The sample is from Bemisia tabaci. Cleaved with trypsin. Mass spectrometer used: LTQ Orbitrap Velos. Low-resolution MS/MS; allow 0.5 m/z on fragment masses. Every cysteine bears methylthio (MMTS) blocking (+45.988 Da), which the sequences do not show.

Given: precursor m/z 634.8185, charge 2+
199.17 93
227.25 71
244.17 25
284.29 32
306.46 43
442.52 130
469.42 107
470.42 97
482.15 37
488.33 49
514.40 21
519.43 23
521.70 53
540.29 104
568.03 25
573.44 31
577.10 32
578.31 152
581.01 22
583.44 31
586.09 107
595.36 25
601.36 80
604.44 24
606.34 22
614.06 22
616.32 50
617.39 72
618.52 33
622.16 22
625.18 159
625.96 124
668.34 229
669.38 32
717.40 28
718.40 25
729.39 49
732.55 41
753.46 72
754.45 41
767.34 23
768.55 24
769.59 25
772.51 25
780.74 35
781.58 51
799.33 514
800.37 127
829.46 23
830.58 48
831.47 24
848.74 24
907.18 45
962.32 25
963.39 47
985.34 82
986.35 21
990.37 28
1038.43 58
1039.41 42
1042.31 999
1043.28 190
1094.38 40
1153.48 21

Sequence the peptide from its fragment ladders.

The precursor at m/z 634.8185 with charge 2+ has a neutral mass of 1267.622 Da.

y series, reading in from the C-terminus, initial value water plus a proton (19.018):
y ion 469.42: +450.40 = a gap of unknown composition
y ion 540.29: +70.87 = A
y ion 668.34: +128.05 = K/Q
y ion 799.33: +130.99 = M
y ion 985.34: +186.01 = W
y ion 1042.31: +56.97 = G
Interval from the last y ion to the full peptide (MH+): 226.32 = possibly E + P, or L/I + L/I

Start at 1.007 (a proton) and follow the b series from the N-terminus:
b2 227.25: +226.24 = possibly E + P, or L/I + L/I
b3 284.29: +57.04 = G
b5 601.36: +317.07 = possibly M + W
b6 729.39: +128.03 = K/Q
b8 963.39: +234.00 = possibly A + Y, or F + S, or H + P, or M(+15.99) + S
From: last b ion; to: whole peptide (MH+ - H2O); difference: 287.23 = possibly M + R, or T + W

The complement of y 469.42 lies 163.17 from b 963.39: Y

What the steps support is <gap 226.24>GWM(K/Q)AY<gap 287.23>; they leave the rest open.

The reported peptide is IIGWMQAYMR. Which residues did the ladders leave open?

The gap of 226.24 is II, calculated 226.168.
The gap of 287.23 is MR, calculated 287.142.
Peptide mass: 1267.621 Da (calculated).

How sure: 0.99
Annotation:
199.17 a2
227.25 b2
284.29 b3
469.42 y3
540.29 y4
578.31 y9^2
583.44 b5-18
601.36 b5
668.34 y5
669.38 y5 M+1
729.39 b6
799.33 y6
963.39 b8
985.34 y7
986.35 y7 M+1
1042.31 y8
1043.28 y8 M+1